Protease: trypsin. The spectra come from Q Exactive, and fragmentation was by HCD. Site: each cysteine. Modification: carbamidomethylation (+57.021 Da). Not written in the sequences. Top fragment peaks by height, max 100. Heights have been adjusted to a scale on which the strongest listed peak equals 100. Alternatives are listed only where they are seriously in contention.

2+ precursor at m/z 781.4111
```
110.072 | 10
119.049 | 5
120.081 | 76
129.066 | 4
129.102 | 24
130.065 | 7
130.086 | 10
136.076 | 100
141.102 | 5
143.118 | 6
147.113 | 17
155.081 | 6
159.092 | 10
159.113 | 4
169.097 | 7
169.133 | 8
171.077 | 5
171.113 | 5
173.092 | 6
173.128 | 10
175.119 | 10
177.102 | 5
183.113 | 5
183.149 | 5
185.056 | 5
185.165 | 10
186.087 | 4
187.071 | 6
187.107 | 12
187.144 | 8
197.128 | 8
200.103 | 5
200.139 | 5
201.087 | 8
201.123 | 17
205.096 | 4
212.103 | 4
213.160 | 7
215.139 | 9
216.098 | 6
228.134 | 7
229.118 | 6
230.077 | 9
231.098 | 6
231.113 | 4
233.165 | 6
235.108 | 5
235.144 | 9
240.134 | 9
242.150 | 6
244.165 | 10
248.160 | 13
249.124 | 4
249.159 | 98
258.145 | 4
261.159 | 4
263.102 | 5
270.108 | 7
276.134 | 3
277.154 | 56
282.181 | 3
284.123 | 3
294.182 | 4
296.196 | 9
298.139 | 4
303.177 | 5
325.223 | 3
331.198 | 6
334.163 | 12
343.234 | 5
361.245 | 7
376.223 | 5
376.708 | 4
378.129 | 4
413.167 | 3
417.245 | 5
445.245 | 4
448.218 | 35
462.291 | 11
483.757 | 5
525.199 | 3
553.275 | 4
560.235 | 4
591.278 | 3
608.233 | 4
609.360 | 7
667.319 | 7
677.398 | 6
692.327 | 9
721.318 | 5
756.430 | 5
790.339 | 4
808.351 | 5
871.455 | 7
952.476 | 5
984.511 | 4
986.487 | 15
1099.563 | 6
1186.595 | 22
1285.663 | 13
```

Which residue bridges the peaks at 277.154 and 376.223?
Taking the difference yields 99.069, in agreement with valine (V), residue mass 99.068.

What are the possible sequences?
1) LYVSLDDFFTITK [99%]

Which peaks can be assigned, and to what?
136.076: Imm-Y, 249.159: a2+, 120.081: Imm-F, 277.154: b2+, 129.102: y1-H2O+, 1186.595: y10+, 201.123: int SL, 147.113: y1+, 986.487: y8+, 248.160: y2+, 1285.663: y11+, 187.107: int VS, 462.291: y4+, 173.128: int SL-CO, 130.086: y1-NH3+, 215.139: int TI, 187.144: int TI-CO, 197.128: int TI-H2O, 169.097: int VS-H2O, 361.245: y3+, 871.455: y7+, 609.360: y5+, 1099.563: y9+, 229.118: int LD, 183.113: int SL-H2O, 376.223: b3+, 235.108: int DF-CO, 756.430: y6+, 343.234: y3-H2O+, 263.102: int DF, 445.245: b4-H2O+, 249.124: int FT, 378.129: int DDF, 159.113: int VS-CO, 231.113: int FT-H2O, 525.199: int DDFF

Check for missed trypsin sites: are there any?
No, none.

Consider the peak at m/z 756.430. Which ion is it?
The signal at m/z 756.430 is annotated y6+: the last 6 residues (FFTITK), charge 1+.